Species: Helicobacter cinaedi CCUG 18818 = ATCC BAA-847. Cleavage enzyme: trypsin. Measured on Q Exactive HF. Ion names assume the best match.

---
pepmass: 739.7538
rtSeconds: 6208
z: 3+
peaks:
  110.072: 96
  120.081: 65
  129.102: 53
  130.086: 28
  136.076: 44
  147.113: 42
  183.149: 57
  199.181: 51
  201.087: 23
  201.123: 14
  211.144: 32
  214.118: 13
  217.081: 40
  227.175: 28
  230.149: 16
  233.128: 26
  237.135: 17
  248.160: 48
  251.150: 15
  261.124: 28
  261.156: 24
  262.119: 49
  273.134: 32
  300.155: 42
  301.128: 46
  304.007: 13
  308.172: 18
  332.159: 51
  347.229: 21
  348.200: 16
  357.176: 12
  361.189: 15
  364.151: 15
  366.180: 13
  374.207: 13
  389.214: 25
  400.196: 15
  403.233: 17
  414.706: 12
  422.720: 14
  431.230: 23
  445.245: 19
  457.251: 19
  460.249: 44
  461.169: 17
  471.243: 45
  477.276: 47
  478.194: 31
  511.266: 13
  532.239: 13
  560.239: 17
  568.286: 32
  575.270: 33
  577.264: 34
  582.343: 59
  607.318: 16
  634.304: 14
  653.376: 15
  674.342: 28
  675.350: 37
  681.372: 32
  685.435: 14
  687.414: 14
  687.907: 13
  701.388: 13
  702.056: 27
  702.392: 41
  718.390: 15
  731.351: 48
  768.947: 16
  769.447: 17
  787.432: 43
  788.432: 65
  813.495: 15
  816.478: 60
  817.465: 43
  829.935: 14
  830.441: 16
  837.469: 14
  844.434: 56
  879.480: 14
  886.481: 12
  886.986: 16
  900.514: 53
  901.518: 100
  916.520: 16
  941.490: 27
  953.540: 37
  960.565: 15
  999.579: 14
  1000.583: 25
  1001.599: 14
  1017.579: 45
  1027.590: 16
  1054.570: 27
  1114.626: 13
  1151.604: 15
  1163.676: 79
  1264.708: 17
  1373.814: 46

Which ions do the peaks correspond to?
{"147.113": "y(1)", "248.160": "y(2)", "347.229": "y(3)", "816.478": "y(7)", "953.540": "y(8)", "477.276": "y(8)(2+)", "1163.676": "y(10)", "582.343": "y(10)(2+)", "1373.814": "y(12)", "687.414": "y(12)(2+)", "768.947": "y(13)(2+)", "837.469": "y(14)(2+)", "702.056": "y(18)(3+)", "211.144": "b(2)", "374.207": "b(3)", "445.245": "b(4)", "681.372": "b(6)", "844.434": "b(7)", "422.720": "b(7)(2+)", "941.490": "b(8)", "471.243": "b(8)(2+)", "1054.570": "b(9)", "1264.708": "b(11)", "701.388": "b(12)(2+)", "886.481": "b(15)(2+)", "129.102": "y(1)-H2O", "130.086": "y(1)-NH3", "230.149": "y(2)-H2O", "183.149": "a(2)", "653.376": "a(6)", "308.172": "int. AVH", "332.159": "int. PYA", "348.200": "int. PLH", "357.176": "int. QEV", "400.196": "int. VHY", "431.230": "int. PYAV", "511.266": "int. HYPI", "568.286": "int. PYAVH", "718.390": "int. PLHLQE", "731.351": "int. PYAVHY", "110.072": "immonium H", "136.076": "immonium Y", "702.392": "y(18)(3+)+i", "769.447": "y(13)(2+)+i", "886.986": "b(15)(2+)+i"}

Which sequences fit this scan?
IPYAVHYPIPLHLQEVVTK
Conf.: 0.99
Likely also present: TDFNVILVDAGANK (2+, m/z 738.89): b(2) 217.081, y(2) 261.156, b(3) 364.151, y(4) 389.214, y(5) 460.249, b(4) 478.194, b(5) 577.264, y(7) 674.342, y(8) 787.432, y(9) 900.514, y(10) 999.579